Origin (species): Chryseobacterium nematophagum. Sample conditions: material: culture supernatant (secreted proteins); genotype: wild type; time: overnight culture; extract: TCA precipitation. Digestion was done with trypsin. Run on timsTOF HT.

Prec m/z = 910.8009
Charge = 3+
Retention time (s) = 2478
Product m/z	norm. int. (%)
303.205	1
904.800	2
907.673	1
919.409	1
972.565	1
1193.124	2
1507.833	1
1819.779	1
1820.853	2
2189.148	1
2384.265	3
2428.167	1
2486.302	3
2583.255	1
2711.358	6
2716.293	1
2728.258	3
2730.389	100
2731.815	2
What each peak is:
303.21,y3
972.57,y9
1507.83,y14
2384.27,y22
2428.17,b22
904.80,prec-H2O^3
Match: MNTPVHTENQAGTYTLKDIVVDGVK
Match probability: 60%
Other contenders: something unlisted (40%)
Precursor neutral mass: 2729.381 Da